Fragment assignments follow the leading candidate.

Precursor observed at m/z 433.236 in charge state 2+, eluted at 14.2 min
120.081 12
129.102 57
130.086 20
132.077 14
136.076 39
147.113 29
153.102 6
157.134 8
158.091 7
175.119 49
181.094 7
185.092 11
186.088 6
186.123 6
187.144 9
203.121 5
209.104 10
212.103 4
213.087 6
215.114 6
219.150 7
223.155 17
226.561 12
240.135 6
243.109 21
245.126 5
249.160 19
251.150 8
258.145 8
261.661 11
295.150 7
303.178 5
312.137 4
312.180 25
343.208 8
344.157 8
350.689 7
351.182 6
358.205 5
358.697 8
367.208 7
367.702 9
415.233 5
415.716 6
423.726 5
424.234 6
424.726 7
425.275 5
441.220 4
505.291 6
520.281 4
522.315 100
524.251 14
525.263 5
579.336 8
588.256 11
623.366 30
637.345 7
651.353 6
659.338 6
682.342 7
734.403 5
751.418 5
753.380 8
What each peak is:
- 175.12: y1+
- 312.18: y2+
- 522.32: y4+
- 261.66: y4++
- 623.37: y5+
- 751.42: y6+
- 243.11: b3+
- 344.16: b4+
- 158.09: y1-NH3+
- 295.15: y2-NH3+
- 505.29: y4-NH3+
- 303.18: y5-H2O++
- 367.21: y6-H2O++
- 367.70: y6-NH3++
- 215.11: a3+
- 424.23: prec-H2O++
- 424.73: prec-NH3++
Putative peptide: GGQTPLHR
Posterior probability: 98%
Formula: C36H60N14O11; Intensity explained: 39%; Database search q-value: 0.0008; Protein: Large ribosomal subunit protein uL15 (rplO, H9UD78); Termini: one end was not made by the enzyme; Order not fixed by the main ion series: P5-L6

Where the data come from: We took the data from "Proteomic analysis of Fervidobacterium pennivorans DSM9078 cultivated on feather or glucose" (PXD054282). Organism(s): Fervidobacterium pennivorans DSM 9078. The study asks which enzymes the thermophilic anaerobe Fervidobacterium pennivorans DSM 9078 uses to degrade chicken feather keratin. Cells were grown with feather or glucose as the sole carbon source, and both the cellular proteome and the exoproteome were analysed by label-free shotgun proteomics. Sample conditions: strain: DSM 9078; genome: CP003260. Digest: trypsin. The spectra were recorded on Orbitrap Exploris 480.